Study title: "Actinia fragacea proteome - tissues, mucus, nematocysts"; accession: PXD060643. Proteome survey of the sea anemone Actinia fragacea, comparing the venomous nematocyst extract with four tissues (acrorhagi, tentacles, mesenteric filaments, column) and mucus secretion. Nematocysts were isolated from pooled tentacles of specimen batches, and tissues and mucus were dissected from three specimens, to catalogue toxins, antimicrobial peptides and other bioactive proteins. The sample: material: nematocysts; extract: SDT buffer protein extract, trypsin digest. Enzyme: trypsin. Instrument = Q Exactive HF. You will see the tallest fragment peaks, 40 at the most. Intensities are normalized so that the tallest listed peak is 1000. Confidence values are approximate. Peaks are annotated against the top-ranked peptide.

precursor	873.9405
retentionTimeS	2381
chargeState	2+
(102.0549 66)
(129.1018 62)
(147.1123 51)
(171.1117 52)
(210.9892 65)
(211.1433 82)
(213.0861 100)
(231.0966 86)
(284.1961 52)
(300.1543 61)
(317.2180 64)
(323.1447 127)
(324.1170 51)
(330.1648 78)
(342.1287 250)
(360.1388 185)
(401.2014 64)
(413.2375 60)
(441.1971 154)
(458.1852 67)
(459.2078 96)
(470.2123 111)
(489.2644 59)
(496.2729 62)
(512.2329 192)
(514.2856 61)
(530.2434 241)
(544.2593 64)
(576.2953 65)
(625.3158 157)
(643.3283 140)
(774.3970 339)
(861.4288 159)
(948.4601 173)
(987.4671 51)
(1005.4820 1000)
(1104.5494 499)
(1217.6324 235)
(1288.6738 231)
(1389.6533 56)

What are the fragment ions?
147.11	y1 +K
317.22	y3 +VA
489.26	y5 +GD
576.30	y6 +S
774.40	y8 +PT
861.43	y9 +S
948.46	y10 +S
1005.48	y11 +G
1104.55	y12 +V
1217.63	y13 +L
1288.67	y14 +A
231.10	b2 +ET
360.14	b3 +E
459.21	b4 +V
530.24	b5 +A
643.33	b6 +L
129.10	y1-H2O
987.47	y11-H2O
544.26	y12-NH3^2
213.09	b2-H2O
342.13	b3-H2O
441.20	b4-H2O
512.23	b5-H2O
625.32	b6-H2O
102.05	a1
171.11	internal-VA
284.20	internal-VAL
300.15	internal-EVA
330.16	internal-TEV
401.20	internal-TEVA
413.24	internal-EVAL
458.19	internal-PTSGD

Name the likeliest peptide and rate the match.
ETEVALVGSSPTSGDVAK (confident, 99%)

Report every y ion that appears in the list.
y1, y3, y5, y6, y8, y9, y10, y11, y12, y13 and y14.

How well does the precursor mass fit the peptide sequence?
-1.1 ppm, based on a calculated m/z of 873.9414.